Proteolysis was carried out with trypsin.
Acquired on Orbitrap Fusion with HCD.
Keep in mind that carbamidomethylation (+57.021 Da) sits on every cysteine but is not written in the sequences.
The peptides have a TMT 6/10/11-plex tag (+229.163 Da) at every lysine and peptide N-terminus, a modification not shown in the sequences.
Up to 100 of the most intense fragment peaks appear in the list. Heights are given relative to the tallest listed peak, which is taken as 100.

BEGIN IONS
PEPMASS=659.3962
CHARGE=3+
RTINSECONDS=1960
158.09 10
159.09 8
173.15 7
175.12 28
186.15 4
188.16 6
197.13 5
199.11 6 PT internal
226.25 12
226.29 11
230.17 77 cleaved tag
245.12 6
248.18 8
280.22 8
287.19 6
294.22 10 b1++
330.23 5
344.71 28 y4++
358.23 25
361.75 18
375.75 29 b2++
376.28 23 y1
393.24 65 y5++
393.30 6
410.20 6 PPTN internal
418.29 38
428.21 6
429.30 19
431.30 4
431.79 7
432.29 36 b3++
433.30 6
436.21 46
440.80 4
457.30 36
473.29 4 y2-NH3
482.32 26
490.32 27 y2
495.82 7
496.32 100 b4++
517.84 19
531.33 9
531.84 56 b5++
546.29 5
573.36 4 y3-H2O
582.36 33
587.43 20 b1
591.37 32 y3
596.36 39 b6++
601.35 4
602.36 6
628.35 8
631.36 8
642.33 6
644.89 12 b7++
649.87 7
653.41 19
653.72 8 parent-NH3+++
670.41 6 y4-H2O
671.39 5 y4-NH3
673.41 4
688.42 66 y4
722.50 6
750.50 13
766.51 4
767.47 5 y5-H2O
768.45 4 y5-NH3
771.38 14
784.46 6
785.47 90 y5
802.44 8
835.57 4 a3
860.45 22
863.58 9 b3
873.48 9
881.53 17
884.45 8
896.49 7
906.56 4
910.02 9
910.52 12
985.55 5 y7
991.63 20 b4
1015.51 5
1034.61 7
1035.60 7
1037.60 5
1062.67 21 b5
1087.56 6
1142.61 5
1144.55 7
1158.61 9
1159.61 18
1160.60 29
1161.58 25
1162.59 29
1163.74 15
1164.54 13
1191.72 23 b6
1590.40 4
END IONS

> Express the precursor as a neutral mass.
Taking the proton mass 1.00728 off the m/z and then multiplying by 3 gives 1975.167 Da.

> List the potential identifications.
KYIQAEPPTNK [firm, 99%]

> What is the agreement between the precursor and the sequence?
The mass error is -2.2 ppm, as the calculated m/z is 659.3976.

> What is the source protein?
SWI/SNF complex subunit SMARCC2 (SMARCC2, Q8TAQ2), residues 37 to 47.